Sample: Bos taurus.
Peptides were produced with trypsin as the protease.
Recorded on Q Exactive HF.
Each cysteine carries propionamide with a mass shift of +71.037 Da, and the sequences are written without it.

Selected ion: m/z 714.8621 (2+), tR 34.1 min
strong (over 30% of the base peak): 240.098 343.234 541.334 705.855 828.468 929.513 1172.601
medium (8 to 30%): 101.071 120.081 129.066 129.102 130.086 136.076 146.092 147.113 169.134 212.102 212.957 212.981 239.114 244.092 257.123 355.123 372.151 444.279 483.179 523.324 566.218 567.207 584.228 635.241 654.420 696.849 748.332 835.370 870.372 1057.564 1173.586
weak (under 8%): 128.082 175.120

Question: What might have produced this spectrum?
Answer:
* QQDQTCIPTPVK, probability 99%

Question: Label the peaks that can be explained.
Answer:
541.33	y(5)
705.86	precursor-H2O^2+
343.23	y(3)
929.51	y(8)
828.47	y(7)
240.10	b(2)-NH3
1172.60	y(10)
584.23	b(5)-NH3
147.11	y(1)
523.32	y(5)-H2O
870.37	b(7)-H2O
355.12	b(3)-NH3
101.07	a(1)
372.15	b(3)
483.18	b(4)-NH3
129.10	y(1)-H2O
444.28	y(4)
654.42	y(6)
244.09	int QD
239.11	b(2)-H2O
257.12	b(2)
1057.56	y(9)
130.09	y(1)-NH3

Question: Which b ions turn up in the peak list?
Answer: b2 and b3.